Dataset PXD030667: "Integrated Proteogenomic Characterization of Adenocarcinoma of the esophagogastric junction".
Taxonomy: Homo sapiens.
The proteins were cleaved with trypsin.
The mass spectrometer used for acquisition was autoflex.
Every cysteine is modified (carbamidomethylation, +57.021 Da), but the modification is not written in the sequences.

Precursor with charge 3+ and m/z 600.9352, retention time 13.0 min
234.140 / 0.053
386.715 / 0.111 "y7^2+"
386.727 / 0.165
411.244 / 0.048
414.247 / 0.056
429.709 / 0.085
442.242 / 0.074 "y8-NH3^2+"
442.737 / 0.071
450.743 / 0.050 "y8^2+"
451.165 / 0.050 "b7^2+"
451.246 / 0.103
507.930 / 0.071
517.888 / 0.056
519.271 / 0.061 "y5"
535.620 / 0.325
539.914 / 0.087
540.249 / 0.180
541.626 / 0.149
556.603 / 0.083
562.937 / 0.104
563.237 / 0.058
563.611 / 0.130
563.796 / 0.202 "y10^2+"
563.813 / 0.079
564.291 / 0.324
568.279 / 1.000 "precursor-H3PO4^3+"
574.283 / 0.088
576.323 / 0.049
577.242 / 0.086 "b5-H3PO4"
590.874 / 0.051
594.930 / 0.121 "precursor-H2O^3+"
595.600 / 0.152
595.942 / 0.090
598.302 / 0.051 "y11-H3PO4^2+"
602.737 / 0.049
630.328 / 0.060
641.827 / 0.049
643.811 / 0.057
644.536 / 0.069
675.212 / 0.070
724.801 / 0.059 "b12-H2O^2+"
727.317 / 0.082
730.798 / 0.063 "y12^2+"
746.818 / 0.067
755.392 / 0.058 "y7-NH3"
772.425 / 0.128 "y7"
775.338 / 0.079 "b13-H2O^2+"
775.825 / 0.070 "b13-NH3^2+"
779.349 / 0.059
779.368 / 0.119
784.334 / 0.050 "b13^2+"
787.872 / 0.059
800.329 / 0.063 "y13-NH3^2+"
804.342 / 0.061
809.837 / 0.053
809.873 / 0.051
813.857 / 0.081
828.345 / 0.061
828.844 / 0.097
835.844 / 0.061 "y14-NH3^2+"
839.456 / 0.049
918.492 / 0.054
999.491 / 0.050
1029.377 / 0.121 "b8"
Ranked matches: {"LARS[Phospho]S[Phospho]PEQPRPSTSK": 0.99}
Monoisotopic mass: 1799.7968 Da
Matched intensity: 39%
Taxon: Homo sapiens
Order taken from the database: L1-R3, P6-E7, P9-R10, P11-T13, S14-K15